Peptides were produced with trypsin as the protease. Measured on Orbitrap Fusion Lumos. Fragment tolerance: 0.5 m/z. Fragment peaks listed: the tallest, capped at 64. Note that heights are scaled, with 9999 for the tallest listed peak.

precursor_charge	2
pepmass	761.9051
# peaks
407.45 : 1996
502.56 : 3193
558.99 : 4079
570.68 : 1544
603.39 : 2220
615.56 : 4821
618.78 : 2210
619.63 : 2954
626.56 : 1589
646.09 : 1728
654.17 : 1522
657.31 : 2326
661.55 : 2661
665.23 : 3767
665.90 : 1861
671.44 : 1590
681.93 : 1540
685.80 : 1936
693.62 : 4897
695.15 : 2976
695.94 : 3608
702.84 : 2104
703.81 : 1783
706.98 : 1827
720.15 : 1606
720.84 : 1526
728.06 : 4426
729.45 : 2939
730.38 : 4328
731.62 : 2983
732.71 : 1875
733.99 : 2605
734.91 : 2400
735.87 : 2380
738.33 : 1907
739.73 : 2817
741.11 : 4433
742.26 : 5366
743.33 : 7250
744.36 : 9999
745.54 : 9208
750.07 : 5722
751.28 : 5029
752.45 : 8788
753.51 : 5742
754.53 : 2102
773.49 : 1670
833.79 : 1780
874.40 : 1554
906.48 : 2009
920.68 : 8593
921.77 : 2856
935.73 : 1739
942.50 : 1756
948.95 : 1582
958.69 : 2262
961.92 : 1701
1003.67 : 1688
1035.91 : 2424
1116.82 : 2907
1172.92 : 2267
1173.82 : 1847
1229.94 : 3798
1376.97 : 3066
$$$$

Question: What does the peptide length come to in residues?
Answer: The peptide is 14 residues long.

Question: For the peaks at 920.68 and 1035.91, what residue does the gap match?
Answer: The interval measures 115.23 and matches aspartate (D), residue mass 115.03.

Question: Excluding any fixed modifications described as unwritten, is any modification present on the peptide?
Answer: Nope.

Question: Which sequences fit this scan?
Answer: HGGVHDGTELILFK [near certain, 99%]

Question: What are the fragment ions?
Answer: y3 407.45; y4-H2O or b10++ 502.56; b11++ 558.99; b6 603.39; y5-H2O or b12++ 615.56; y12++ 665.23; y13++ 693.62; y8 920.68; y8 isotope 921.77; b10 1003.67; y9 1035.91; b11 1116.82; y10 1172.92; y10 isotope 1173.82; b12 1229.94; b13 1376.97

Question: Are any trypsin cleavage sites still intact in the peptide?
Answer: No.

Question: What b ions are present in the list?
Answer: b6, b10, b11, b12 and b13.